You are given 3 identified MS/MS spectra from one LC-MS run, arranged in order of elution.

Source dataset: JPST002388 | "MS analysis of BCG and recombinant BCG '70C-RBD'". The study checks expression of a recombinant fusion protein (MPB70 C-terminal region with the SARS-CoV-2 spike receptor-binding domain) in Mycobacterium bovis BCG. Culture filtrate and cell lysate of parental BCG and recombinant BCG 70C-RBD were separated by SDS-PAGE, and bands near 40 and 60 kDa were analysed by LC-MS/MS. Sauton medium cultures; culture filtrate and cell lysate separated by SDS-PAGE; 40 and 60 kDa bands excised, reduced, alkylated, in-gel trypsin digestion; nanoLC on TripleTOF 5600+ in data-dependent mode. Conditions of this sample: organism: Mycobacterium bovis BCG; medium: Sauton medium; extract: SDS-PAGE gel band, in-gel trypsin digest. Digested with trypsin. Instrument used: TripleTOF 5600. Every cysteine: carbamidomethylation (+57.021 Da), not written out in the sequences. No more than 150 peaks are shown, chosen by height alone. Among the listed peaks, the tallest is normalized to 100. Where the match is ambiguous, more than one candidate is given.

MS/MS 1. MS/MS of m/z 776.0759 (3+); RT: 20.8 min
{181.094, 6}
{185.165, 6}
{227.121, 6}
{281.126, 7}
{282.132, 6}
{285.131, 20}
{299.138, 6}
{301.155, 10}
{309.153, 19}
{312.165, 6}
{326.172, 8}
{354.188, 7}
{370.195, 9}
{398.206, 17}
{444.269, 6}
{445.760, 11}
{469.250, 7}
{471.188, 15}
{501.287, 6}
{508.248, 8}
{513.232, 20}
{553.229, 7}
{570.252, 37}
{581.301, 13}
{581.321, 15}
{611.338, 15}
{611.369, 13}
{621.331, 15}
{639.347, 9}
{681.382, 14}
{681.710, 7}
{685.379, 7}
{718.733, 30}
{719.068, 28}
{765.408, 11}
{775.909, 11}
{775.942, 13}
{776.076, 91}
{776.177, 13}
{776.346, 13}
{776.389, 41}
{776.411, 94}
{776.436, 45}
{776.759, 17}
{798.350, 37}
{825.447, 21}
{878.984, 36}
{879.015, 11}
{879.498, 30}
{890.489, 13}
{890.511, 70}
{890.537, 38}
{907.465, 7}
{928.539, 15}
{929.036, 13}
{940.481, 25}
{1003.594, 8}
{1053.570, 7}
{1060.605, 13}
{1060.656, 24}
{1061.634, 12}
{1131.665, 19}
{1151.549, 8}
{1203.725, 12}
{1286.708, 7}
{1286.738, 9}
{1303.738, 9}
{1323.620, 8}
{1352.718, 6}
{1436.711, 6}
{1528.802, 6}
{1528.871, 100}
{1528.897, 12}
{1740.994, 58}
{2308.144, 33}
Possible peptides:
1) GDPSNVDIPGATAAGIPVLHTPAR	90%
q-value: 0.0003 | Residues whose order the peaks leave open: G1-D2, P3-N5, D7-I8, P9-A11, T12-A13, P17-L19, T21-R24
Peaks accounted for: 444.269 (y4), 581.321 (y5), 890.511 (y8), 445.760 (y8^2), 1003.594 (y9), 1060.605 (y10), 1131.665 (y11), 1303.738 (y13), 1528.871 (y16), 878.984 (y18^2), 928.539 (y19^2), 718.733 (y22^3), 471.188 (b5), 570.252 (b6), 798.350 (b8), 1323.620 (b15), 1436.711 (b16), 326.172 (y3-NH3), 1286.708 (y13-NH3), 553.229 (b6-NH3), 776.076 (prec^3), 281.126 (internal PSN-H2O), 299.138 (internal PSN), 301.155 (internal SNV), 398.206 (internal PSNV), 513.232 (internal PSNVD), 719.068 (y22^3 M+1), 879.498 (y18^2 M+1), 929.036 (y19^2 M+1)
Further peaks fit a co-eluting peptide: VVDLAIDGPAGPIGTR, 2+, precursor 775.93. Ions: 611.369 (b6), 825.447 (y9), 940.481 (y10), 1053.570 (y11), 1352.718 (y14)

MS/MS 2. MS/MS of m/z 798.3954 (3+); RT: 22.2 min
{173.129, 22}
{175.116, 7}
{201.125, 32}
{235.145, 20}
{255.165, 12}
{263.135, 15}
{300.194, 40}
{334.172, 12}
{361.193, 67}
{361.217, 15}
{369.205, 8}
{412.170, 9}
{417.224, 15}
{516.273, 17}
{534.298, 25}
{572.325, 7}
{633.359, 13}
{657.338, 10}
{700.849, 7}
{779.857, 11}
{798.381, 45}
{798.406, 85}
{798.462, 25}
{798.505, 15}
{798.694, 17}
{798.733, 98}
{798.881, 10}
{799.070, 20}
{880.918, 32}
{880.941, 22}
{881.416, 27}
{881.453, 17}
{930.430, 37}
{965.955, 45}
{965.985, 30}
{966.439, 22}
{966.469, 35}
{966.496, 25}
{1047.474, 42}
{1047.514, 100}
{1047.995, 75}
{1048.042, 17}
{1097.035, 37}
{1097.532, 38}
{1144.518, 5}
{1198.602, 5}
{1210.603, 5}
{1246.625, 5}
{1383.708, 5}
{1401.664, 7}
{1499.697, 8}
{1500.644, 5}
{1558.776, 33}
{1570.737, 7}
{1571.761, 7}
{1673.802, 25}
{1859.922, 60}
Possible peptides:
1) SLVYAVSDSASEPDRQVLDWR	99%
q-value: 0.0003 | Residues whose order the peaks leave open: S1-L2, S9-A10, E12-D19
Peaks accounted for: 175.116 (y1), 361.193 (y2), 657.338 (y10^2), 700.849 (y11^2), 1558.776 (y13), 1673.802 (y14), 880.918 (y15^2), 1859.922 (y16), 930.430 (y16^2), 965.955 (y17^2), 1047.514 (y18^2), 1097.035 (y19^2), 201.125 (b2), 300.194 (b3), 534.298 (b5), 633.359 (b6), 1383.708 (y11-NH3), 516.273 (b5-H2O), 173.129 (a2), 798.406 (prec^3), 235.145 (internal VY-CO), 263.135 (internal VY), 334.172 (internal VYA), 881.416 (y15^2 M+1), 966.469 (y17^2 M+1), 1097.532 (y19^2 M+1)

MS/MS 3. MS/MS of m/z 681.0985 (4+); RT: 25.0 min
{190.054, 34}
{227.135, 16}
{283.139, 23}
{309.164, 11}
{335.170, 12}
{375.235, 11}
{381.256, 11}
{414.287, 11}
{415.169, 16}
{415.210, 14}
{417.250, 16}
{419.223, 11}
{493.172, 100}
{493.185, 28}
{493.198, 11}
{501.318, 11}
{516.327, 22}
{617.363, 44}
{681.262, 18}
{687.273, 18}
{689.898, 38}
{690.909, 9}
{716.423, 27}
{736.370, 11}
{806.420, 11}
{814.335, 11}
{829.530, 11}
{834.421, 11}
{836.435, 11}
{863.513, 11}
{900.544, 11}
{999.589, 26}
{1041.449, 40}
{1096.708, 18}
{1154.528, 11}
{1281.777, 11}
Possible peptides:
1) (+42.01)-M(+15.99)LPETNQDEVQPNAPVALVTVEIR	90%
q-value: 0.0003 | Residues whose order the peaks leave open: L2-Q11, N13-A14, E22-R24
Peaks accounted for: 417.250 (y3), 516.327 (y4), 617.363 (y5), 716.423 (y6), 829.530 (y7), 900.544 (y8), 999.589 (y9), 1096.708 (y10), 1281.777 (y12), 689.898 (y13^2), 190.054 (b1), 283.139 (internal PNA), 381.256 (internal PVAL)